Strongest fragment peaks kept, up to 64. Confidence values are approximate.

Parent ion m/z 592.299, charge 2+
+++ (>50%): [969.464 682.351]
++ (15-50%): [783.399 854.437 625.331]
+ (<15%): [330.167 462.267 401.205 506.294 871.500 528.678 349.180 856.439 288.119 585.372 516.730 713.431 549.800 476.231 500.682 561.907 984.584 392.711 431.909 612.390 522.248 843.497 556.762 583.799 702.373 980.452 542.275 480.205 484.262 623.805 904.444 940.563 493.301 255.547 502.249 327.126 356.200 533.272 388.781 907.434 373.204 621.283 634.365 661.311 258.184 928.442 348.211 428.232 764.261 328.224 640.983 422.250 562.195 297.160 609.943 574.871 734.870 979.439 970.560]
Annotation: y(3) = 349.180 | y(4) = 462.267 | y(5) = 625.331 | y(6) = 682.351 | y(7) = 783.399 | y(8) = 854.437 | y(9) = 969.464 | b(3) = 330.167 | b(4) = 401.205 | b(5) = 502.249 | y(9)-H2O++ = 476.231 | b(9)-H2O = 904.444 | DAT internal = 288.119
Shortlist:
  TLDATGYLSSR [near certain, 99%]
Modifications: none; Intensity explained: 69%; From protein: carnitine O-palmitoyltransferase (CPT1A, A0A0B8RVZ5); Residues: 90-100; Measured neutral mass: 1182.583 Da

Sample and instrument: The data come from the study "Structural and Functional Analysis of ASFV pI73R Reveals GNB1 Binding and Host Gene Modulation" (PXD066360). Sample source (organism): Sus scrofa domesticus. The study characterises the African swine fever virus protein pI73R in wild boar lung cells. Cells overexpressing pI73R-GFP or GFP alone were compared by whole-proteome analysis, and GFP-trap affinity purification was used to map pI73R interactors in mock-infected and ASFV-infected cells. Conditions of this sample: strain: WSL (wild boar lung cell line); material: cells; genotype: overexpression of ASFV pI73R-GFP. Digestion enzyme: trypsin. Run on timsTOF Pro.